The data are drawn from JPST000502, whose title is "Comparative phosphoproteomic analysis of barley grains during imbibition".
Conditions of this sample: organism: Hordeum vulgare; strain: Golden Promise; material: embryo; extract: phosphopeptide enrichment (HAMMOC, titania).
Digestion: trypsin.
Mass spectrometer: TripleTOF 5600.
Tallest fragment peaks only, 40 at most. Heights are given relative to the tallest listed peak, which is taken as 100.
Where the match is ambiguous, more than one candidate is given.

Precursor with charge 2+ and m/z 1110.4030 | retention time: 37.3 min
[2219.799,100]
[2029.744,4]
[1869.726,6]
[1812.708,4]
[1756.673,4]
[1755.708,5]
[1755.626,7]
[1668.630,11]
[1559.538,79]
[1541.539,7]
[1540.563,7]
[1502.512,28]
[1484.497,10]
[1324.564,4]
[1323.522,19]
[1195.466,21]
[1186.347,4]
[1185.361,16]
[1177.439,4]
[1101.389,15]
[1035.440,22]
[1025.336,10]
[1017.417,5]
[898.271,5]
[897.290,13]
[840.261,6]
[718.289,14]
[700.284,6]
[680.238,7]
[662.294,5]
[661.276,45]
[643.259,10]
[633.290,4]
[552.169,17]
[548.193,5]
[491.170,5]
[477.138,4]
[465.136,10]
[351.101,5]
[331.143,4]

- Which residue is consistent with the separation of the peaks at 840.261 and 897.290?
  They sit 57.029 apart, and that matches glycine (G) (residue mass 57.021).

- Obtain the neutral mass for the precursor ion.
  Result 2218.791 Da; calc: (m/z − 1.00728) × 2.

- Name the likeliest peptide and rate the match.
  WGSC[Carbamidomethyl]GIGPGYC[Carbamidomethyl]GAGC[Carbamidomethyl]QSGGC[Carbamidomethyl]DG
Match confidence: firm, 98%

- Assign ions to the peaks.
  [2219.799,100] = precursor
[2029.744,4] = b20
[1869.726,6] = b19
[1812.708,4] = b18
[1756.673,4] = n/a
[1755.708,5] = n/a
[1755.626,7] = n/a
[1668.630,11] = b16
[1559.538,79] = y16
[1541.539,7] = y16-18
[1540.563,7] = b15
[1502.512,28] = y15
[1484.497,10] = y15-18
[1324.564,4] = n/a
[1323.522,19] = b13
[1195.466,21] = b11
[1186.347,4] = n/a
[1185.361,16] = y12
[1177.439,4] = b11-18
[1101.389,15] = precursor-18^2
[1035.440,22] = b10
[1025.336,10] = y11
[1017.417,5] = b10-18
[898.271,5] = n/a
[897.290,13] = y9
[840.261,6] = y8
[718.289,14] = b7
[700.284,6] = b7-18
[680.238,7] = y7
[662.294,5] = n/a
[661.276,45] = b6
[643.259,10] = b6-18
[633.290,4] = n/a
[552.169,17] = y6
[548.193,5] = b5
[491.170,5] = b4
[477.138,4] = n/a
[465.136,10] = y5
[351.101,5] = y3
[331.143,4] = b3

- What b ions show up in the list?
  b3, b4, b5, b6, b7, b10, b11, b13, b15, b16, b18, b19 and b20.

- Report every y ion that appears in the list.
  y3, y5, y6, y7, y8, y9, y11, y12, y15 and y16.

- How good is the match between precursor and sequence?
  The m/z calculates to 1110.4035, so the error is -0.5 ppm.